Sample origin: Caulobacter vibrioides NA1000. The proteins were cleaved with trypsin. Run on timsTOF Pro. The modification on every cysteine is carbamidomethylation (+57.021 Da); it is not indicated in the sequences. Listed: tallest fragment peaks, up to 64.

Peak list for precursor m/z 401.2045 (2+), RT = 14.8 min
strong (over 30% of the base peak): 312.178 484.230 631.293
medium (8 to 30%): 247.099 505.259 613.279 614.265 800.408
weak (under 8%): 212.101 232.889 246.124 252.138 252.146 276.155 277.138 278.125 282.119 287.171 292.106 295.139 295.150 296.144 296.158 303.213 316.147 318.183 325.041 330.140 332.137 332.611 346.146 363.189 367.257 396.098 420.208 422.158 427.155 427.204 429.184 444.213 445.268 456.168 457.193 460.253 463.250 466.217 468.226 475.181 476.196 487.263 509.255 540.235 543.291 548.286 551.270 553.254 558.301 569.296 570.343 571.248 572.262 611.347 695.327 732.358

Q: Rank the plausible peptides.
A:
#1 AVFGDHR, 98%

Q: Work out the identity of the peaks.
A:
  295.150 y2-NH3
  312.178 y2
  316.147 y5++
  318.183 b3
  427.204 y3
  466.217 y4-H2O
  484.230 y4
  613.279 y5-H2O
  614.265 y5-NH3
  631.293 y5

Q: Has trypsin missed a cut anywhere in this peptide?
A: Zero missed sites.

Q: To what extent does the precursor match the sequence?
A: We calculate m/z 401.2037, so the error is +1.9 ppm.

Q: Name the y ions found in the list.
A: y2, y3, y4 and y5.